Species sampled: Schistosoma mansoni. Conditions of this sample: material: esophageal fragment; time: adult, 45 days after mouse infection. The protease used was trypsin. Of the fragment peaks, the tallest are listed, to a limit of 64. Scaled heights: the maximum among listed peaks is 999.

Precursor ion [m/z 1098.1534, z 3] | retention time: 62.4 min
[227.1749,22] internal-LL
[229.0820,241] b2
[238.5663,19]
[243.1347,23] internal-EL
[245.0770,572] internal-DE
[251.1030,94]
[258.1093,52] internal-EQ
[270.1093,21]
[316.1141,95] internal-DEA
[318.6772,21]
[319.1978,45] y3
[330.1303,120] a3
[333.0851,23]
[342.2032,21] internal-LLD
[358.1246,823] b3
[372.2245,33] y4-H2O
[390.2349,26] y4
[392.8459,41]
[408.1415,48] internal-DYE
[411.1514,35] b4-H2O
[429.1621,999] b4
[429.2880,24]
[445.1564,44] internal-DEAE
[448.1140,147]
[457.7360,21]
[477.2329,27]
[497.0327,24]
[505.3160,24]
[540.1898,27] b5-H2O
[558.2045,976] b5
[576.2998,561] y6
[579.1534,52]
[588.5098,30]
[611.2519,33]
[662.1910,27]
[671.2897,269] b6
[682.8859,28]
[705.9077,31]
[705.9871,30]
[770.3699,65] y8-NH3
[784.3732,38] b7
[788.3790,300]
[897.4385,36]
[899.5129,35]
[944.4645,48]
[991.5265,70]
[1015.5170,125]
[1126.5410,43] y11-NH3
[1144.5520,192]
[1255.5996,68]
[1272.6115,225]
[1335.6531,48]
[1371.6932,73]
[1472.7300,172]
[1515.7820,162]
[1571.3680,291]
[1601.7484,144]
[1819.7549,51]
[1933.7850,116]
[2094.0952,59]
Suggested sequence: (ac)-ADEAELLDYEDEEQETVQEARPNGEATAK
Reliability: 90%
Next best: n/a
Mods: acetylation on the N-terminus; Chemical formula: C136H210N36O59; Monoisotopic mass: 3291.4539 Da; Precursor error: -4.7 ppm; Explained intensity: 64%; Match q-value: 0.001; Measured neutral mass: 3291.438 Da